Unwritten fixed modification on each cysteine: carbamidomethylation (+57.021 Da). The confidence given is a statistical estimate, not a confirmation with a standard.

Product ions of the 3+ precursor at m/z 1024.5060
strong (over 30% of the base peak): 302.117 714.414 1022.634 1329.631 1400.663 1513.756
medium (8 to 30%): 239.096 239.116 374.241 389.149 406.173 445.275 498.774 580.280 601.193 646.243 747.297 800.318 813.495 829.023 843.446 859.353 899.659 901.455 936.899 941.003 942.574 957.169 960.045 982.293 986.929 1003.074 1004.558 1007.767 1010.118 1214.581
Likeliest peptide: [Acetyl]-MQSQETACVLAAIILADENQEPTAANLK - 0.90
Precursor error: +0.3 ppm; Explained intensity: 54%; Cleavages seen: 12 of 27; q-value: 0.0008; Measured neutral mass: 3070.496 Da; Order taken from the database: M1-Q2, Q4-E5, A7-I14, E18-Q20, P22-A24, N26-K28
Fragment matches:
714.414 y_7
302.117 b_2
1400.663 y_13
1329.631 y_12
1513.756 y_14
445.275 y_4
843.446 y_8
374.241 y_3
389.149 b_3
646.243 b_5
800.318 b_7-H2O
1214.581 y_11
747.297 b_6

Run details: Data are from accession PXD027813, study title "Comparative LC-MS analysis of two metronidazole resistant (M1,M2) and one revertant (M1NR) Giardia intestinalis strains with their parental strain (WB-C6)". Sample source (organism): Giardia lamblia ATCC 50803. Recorded for this sample: material: trophozoite cells; medium: TYI-S-33; strain: WB-C6; genotype: parental, metronidazole sensitive. Digested with trypsin. Acquisition details: instrument Q Exactive Plus, fragmentation HCD.